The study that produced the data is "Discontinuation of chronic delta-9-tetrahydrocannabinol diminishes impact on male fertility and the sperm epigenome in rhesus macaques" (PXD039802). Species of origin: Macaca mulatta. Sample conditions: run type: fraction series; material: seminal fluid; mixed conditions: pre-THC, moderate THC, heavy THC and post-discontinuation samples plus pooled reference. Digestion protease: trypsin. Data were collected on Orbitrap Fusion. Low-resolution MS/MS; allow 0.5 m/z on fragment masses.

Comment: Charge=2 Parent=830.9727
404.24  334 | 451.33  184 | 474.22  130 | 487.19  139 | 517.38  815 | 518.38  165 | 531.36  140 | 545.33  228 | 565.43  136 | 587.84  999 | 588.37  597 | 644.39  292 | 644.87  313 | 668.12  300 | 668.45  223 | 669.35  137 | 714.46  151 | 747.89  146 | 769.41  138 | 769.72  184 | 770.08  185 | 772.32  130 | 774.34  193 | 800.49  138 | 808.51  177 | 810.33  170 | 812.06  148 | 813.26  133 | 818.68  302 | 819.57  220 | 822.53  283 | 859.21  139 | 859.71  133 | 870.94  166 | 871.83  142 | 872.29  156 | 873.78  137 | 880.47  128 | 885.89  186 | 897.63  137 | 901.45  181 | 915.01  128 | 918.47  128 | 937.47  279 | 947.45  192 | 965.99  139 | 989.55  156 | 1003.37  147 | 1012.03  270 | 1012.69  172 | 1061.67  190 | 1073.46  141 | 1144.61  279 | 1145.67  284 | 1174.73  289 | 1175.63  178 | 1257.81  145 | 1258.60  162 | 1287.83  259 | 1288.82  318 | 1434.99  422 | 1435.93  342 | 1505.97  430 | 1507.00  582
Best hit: (+304.21)-VLPGFENILFAH, secure
Modifications: a TMTpro tag on the N-terminus | Elemental formula: C74[13C]7H122N16[15N]2O19 | Calculated mass: 1659.9309 Da | Precursor mass error: -0.0 ppm | Matched intensity: 32% | Bonds covered: 9 of 11 | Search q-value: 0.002 | Measured neutral mass: 1659.931 Da | Residues whose order the peaks leave open: P3-F5
Marked peaks: 404.24 (b1); 487.19 (y4); 517.38 (b2); 518.38 (b2 13C); 714.46 (y6); 800.49 (b5-H2O); 818.68 (b5); 947.45 (b6); 1061.67 (b7); 1144.61 (y10); 1174.73 (b8); 1175.63 (b8 13C); 1257.81 (y11); 1287.83 (b9); 1434.99 (b10); 1435.93 (b10 13C); 1505.97 (b11)